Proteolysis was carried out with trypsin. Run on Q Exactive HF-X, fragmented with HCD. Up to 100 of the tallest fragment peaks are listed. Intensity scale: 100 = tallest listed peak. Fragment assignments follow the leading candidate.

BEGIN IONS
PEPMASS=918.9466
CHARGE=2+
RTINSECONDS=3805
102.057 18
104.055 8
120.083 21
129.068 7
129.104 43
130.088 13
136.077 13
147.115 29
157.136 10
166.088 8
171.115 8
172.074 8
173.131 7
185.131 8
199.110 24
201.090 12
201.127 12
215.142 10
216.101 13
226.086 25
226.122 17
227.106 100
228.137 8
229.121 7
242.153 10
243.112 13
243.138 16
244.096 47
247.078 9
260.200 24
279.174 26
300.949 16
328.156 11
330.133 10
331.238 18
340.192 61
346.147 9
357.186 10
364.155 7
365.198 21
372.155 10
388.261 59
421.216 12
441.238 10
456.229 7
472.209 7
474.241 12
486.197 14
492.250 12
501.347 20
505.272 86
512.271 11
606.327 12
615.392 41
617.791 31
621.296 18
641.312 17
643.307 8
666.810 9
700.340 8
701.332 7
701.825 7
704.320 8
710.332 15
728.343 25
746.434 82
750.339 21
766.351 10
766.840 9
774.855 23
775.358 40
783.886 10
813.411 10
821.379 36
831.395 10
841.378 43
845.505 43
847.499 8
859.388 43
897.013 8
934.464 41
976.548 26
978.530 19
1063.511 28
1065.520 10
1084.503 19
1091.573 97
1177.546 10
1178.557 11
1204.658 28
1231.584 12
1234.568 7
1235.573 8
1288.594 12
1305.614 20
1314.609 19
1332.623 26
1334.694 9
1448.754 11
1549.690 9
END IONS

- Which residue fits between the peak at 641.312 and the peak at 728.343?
  Gap: 87.031 | Match: serine (S) | Residue mass: 87.032

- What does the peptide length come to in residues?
  Residue count: 15.

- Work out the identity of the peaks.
  166.088  y1 +F
279.174  y2 +L
505.272  y4 +PE
606.327  y5 +T
228.137  b2 +NL
365.198  b3 +H
512.271  b4 +F
641.312  b5 +E
728.343  b6 +S
859.388  b7 +M
1084.503  b9 +PQ
1231.584  b10 +F
1332.623  b11 +T
666.810  b11^2
710.332  b6-18
841.378  b7-18
1314.609  b11-18
831.395  a7
328.156  int(TPE)
340.192  int(PEL)
346.147  int(FES-18)
364.155  int(FES)
441.238  int(TPEL)
474.241  int(PQFT)
700.340  int(PQFTPE)
102.057  Imm-E
104.055  Imm-M
120.083  Imm-F

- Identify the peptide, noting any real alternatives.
  NLHFESMPQFTPELF, probability 0.99